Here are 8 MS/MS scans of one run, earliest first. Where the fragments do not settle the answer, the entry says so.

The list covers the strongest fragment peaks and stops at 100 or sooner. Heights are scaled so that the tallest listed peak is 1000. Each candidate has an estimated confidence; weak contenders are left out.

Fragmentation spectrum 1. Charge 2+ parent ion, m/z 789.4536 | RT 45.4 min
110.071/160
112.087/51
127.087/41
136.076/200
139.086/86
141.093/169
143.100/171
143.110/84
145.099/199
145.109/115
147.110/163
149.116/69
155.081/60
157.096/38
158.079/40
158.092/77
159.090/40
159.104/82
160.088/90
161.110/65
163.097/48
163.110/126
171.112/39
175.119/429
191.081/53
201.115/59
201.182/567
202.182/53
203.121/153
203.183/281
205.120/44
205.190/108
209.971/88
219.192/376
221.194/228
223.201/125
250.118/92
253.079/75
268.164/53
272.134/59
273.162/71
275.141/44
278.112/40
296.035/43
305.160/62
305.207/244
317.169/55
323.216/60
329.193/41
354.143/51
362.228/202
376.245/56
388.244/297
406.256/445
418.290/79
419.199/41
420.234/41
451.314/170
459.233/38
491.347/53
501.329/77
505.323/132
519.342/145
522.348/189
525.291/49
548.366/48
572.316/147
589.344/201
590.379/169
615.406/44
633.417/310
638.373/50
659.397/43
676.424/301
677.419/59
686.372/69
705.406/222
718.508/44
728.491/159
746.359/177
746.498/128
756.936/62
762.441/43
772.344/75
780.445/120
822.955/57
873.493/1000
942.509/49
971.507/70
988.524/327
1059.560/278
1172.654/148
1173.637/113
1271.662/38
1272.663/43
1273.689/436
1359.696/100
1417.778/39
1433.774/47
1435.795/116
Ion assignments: 175.119 = y1 +R | 589.344 = y5 | 873.493 = y8 +GLN | 988.524 = y9 +N[+0.9840] | 1059.560 = y10 +A | 1172.654 = y11 +I | 406.256 = b1 +[+304.2054]-T | 519.342 = b2 +I | 590.379 = b3 +A | 705.406 = b4 +N[+0.9840] | 762.441 = b5 +G | 158.092 = y1-NH3 | 305.160 = y2-NH3 | 572.316 = y5-NH3 | 686.372 = y6-NH3 | 971.507 = y9-NH3 | 501.329 = b2-H2O | 491.347 = a2 | 780.445 = parent-H2O(2+) | 268.164 = int PGL | 112.087 = immonium R-NH3
Top hit: [+304.2054]-TIAN[+0.9840]GLNPGLFR, secure

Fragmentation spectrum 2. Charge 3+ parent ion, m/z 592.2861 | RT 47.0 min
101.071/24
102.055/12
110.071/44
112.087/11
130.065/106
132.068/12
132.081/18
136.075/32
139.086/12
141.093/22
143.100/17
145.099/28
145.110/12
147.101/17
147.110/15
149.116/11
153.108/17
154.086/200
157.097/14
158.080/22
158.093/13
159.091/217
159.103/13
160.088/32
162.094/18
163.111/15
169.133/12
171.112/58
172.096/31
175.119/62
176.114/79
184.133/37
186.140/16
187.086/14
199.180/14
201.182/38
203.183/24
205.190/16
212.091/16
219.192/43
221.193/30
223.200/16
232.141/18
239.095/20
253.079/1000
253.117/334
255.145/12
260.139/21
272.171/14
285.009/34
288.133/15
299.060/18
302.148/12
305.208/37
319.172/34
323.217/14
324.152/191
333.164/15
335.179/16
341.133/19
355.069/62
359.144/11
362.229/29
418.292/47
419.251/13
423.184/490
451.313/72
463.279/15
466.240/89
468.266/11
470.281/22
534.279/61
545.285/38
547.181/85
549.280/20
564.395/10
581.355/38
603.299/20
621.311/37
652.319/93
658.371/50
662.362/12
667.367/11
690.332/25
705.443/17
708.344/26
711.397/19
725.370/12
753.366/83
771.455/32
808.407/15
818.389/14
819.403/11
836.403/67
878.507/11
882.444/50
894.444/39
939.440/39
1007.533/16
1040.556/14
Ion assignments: 175.119 = y1 +R | 232.141 = y2 +G | 319.172 = y3 +S | 160.088 = y3(2+) | 466.240 = y4 +F | 652.319 = y5 +W | 753.366 = y6 +T | 939.440 = y7 +W | 362.229 = b1 +[+304.2054]-G | 419.251 = b2 +G | 534.279 = b3 +D | 621.311 = b4 +S | 708.344 = b5 +S | 836.403 = b6 +Q | 158.093 = y1-NH3 | 302.148 = y3-NH3 | 603.299 = b4-H2O | 690.332 = b5-H2O | 818.389 = b6-H2O | 808.407 = a6 | 101.071 = immonium Q | 112.087 = immonium R-NH3 | 159.091 = immonium W
Top hit: [+304.2054]-GGDSSQWTWFSGR, secure

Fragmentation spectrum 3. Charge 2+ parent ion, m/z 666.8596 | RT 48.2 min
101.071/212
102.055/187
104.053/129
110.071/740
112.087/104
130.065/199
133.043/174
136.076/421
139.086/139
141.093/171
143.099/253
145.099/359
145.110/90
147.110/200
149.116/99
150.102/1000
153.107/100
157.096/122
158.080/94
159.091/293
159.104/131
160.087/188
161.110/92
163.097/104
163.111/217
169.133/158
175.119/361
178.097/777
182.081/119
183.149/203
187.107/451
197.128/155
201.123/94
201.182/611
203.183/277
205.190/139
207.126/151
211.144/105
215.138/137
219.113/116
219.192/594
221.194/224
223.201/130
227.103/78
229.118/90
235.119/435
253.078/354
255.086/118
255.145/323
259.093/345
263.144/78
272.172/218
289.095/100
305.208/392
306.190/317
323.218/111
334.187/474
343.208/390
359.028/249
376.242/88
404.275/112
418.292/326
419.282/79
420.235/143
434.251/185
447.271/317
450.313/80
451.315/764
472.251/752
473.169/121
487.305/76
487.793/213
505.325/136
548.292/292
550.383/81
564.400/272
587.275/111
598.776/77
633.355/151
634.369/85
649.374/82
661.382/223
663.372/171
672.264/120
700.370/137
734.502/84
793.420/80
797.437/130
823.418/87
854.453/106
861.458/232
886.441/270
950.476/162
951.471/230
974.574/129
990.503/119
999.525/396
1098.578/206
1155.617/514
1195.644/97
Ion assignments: 175.119 = y1 +R | 272.172 = y2 +P | 343.208 = y3 +A | 472.251 = y4 +E | 420.235 = b1 +[+304.2054]-D | 990.503 = b6 | 255.145 = y2-NH3 | 663.372 = a3 | 102.055 = immonium E | 112.087 = immonium R-NH3
Top hit: [+304.2054]-DDRLGEAPR, uncertain

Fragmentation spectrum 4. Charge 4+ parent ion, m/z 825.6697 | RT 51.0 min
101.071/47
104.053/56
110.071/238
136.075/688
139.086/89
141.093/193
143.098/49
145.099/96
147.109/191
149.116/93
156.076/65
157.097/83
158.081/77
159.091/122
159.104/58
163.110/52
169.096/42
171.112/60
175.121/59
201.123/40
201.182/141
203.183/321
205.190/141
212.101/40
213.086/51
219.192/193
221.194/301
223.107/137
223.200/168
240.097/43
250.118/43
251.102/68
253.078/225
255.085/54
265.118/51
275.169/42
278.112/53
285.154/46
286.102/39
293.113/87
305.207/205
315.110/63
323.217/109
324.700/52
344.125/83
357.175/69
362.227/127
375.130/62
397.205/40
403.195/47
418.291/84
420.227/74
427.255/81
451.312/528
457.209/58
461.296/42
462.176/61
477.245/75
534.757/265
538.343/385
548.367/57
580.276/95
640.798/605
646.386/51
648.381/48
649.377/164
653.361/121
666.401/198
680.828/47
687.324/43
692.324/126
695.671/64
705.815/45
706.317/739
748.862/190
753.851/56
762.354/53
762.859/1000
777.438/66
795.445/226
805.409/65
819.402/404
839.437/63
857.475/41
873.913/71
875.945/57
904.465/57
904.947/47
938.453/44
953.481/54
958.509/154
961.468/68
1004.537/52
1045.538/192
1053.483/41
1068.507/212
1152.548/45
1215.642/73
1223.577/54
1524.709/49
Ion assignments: 451.312 = y1 +K[+304.2054] | 538.343 = y2 +S | 666.401 = y3 +Q | 795.445 = y4 +E | 958.509 = y5 +Y | 1045.538 = y6 +S | 1215.642 = y8 +GL | 362.227 = b1 +[+304.2054]-G | 653.361 = b4 +PGH | 839.437 = b5 +W | 420.227 = b5(2+) | 953.481 = b6 +N | 477.245 = b6(2+) | 1068.507 = b7 +D | 534.757 = b7(2+) | 640.798 = b9(2+) +PD | 648.381 = y3-H2O | 649.377 = y3-NH3 | 324.700 = y3-H2O(2+) | 777.438 = y4-H2O | 762.354 = b11-NH3(2+) | 285.154 = int IGN | 101.071 = immonium Q | 104.053 = immonium M | 110.071 = immonium H | 136.075 = immonium Y | 159.091 = immonium W
Top hit: [+304.2054]-GPGHWNDPDM[+15.9949]LIIGNFGLSYEQSK[+304.2054], secure

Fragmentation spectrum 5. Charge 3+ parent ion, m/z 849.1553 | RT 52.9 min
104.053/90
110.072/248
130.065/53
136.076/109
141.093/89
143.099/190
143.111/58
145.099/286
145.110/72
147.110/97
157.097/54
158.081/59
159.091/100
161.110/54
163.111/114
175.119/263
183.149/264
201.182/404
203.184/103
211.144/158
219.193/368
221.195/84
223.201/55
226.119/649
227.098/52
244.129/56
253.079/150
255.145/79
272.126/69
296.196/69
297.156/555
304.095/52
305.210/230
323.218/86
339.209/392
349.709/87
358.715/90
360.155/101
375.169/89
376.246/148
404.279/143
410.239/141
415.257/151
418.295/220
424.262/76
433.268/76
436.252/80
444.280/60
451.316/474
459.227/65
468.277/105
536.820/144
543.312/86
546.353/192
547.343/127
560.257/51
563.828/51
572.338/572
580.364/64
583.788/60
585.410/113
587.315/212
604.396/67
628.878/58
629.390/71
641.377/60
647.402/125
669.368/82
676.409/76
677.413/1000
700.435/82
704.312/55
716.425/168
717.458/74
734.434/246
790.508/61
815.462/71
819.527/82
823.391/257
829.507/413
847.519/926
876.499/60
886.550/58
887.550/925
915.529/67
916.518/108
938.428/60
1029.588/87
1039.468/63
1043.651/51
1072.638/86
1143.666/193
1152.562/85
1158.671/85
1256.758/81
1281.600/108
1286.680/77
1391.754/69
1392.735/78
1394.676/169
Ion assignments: 451.316 = y1 +K[+304.2054] | 580.364 = y2 +E | 677.413 = y3 +P | 339.209 = y3(2+) | 790.508 = y4 +L | 887.550 = y5 +P | 444.280 = y5(2+) | 1043.651 = y7 +GV | 1158.671 = y8 +N[+0.9840] | 376.246 = b1 +[+304.2054]-A | 433.268 = b2 +G | 546.353 = b3 +I | 647.402 = b4 +T | 734.434 = b5 +S | 847.519 = b6 +L | 1072.638 = b8 +PQ | 1143.666 = b9 +A | 1256.758 = b10 +L | 415.257 = b2-H2O | 629.390 = b4-H2O | 716.425 = b5-H2O | 829.507 = b6-H2O | 819.527 = a6 | 272.126 = int N[+0.9840]GV | 297.156 = int PQA | 304.095 = int MN[+0.9840]G | 410.239 = int LPQA | 104.053 = immonium M | 305.210 = intact tag
Top hit: [+304.2054]-AGITSLPQALMN[+0.9840]GVPLPEK[+304.2054], probable

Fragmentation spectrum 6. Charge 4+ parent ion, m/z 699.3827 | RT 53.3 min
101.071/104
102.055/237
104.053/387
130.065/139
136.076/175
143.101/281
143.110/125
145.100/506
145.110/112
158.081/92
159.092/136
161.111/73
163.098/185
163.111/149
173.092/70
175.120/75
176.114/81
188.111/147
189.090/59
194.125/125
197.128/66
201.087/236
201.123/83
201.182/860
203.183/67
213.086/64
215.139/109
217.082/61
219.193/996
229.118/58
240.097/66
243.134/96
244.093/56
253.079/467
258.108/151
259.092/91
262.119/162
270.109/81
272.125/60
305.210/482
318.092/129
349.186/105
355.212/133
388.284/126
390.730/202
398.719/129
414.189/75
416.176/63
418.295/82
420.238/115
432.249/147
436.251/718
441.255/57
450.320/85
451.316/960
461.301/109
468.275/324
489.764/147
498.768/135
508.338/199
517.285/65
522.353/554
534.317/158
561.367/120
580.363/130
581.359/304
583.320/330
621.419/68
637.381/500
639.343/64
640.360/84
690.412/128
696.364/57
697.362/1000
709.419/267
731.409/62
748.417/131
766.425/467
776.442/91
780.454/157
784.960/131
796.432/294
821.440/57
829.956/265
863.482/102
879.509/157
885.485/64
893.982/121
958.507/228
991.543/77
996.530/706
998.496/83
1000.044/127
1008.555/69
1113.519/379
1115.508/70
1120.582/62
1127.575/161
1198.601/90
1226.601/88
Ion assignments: 451.316 = y1 +K[+304.2054] | 522.353 = y2 +A | 637.381 = y3 +D | 766.425 = y4 +E | 879.509 = y5 +I | 1008.555 = y6 +E | 784.960 = y8(2+) +K[+304.2054]Q | 1000.044 = y12(2+) | 436.251 = b1 +[+304.2054]-M | 583.320 = b2 +F | 697.362 = b3 +N | 796.432 = b4 +V | 998.496 = b6 +SD | 1113.519 = b7 +D | 1226.601 = b8 +I | 829.956 = b9(2+) +K[+304.2054] | 893.982 = b10(2+) +Q | 958.507 = b11(2+) +E | 748.417 = y4-H2O | 776.442 = y8-NH3(2+) | 821.440 = b9-NH3(2+) | 1198.601 = a8 | 318.092 = int SDD | 416.176 = int NVSD | 690.412 = int K[+304.2054]QE | 101.071 = immonium Q | 102.055 = immonium E | 104.053 = immonium M | 305.210 = intact tag
Top hit: [+304.2054]-MFNVSDDIK[+304.2054]QEIEDAK[+304.2054], secure

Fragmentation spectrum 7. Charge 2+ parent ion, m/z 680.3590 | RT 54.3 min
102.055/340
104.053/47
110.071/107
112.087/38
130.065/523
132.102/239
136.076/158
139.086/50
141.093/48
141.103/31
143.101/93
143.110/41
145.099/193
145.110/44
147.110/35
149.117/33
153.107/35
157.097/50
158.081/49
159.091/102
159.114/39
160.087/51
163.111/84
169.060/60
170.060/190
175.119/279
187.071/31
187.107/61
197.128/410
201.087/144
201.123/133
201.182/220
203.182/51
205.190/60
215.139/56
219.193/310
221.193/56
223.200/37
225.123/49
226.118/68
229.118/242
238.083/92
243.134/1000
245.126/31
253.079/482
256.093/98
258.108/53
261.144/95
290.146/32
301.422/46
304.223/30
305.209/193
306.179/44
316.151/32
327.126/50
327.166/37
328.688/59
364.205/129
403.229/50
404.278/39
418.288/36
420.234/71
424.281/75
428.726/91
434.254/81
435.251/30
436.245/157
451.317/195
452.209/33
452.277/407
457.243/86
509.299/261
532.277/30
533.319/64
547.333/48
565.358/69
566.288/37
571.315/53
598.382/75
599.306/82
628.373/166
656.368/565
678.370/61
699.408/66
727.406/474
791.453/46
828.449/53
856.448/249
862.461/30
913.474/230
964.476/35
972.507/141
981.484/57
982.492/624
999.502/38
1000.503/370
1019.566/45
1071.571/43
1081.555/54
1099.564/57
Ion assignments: 132.102 = y1 +L | 261.144 = y2 +E | 452.277 = b1 +[+304.2054]-F | 509.299 = b2 +G | 656.368 = b3 +F | 727.406 = b4 +A | 856.448 = b5 +E | 913.474 = b6 +G | 1000.503 = b7 +S | 1099.564 = b8 +V | 243.134 = y2-H2O | 982.492 = b7-H2O | 1081.555 = b8-H2O | 424.281 = a1 | 628.373 = a3 | 699.408 = a4 | 828.449 = a5 | 972.507 = a7 | 1071.571 = a8 | 258.108 = int AEG | 316.151 = int SVE | 102.055 = immonium E | 305.209 = intact tag
Top hit: [+304.2054]-FGFAEGSVEL, secure

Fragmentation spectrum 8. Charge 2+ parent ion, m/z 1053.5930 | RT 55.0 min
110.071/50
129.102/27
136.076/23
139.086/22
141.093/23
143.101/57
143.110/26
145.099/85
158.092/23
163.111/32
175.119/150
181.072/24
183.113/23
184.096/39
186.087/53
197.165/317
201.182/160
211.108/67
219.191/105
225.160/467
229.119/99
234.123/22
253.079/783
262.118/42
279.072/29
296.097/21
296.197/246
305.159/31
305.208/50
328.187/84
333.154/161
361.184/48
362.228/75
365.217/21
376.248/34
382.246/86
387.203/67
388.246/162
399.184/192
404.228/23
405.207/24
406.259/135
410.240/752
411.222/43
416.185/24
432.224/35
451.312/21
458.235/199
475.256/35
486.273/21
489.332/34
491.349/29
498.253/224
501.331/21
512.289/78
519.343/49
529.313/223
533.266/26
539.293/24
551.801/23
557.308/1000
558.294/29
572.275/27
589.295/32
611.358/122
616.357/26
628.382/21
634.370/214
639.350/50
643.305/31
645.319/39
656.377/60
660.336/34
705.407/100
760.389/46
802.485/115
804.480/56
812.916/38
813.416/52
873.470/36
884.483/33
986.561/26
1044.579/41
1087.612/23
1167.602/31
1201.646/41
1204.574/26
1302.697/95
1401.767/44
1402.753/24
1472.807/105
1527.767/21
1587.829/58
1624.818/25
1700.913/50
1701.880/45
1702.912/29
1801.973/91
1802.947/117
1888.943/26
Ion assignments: 175.119 = y1 +R | 405.207 = y3 +TE | 533.266 = y4 +Q | 760.389 = y6 +NL | 873.470 = y7 +L | 986.561 = y8 +L | 1087.612 = y9 +T | 1201.646 = y10 +N | 1302.697 = y11 +T | 1401.767 = y12 +V | 1472.807 = y13 +A | 1587.829 = y14 +D | 1700.913 = y15 +I | 406.259 = b1 +[+304.2054]-T | 519.343 = b2 +I | 634.370 = b3 +D | 705.407 = b4 +A | 804.480 = b5 +V | 158.092 = y1-NH3 | 501.331 = b2-H2O | 616.357 = b3-H2O | 491.349 = a2 | 1044.579 = parent-H2O(2+)
Top hit: [+304.2054]-TIDAVTNTLLNLQTER, favoured

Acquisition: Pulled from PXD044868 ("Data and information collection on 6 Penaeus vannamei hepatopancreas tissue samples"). The sample derives from Penaeus vannamei. Sample conditions: material: hepatopancreas; treatment: white spot syndrome virus infection; time: 12 h post infection. The protease used was trypsin. Acquired on Q Exactive HF.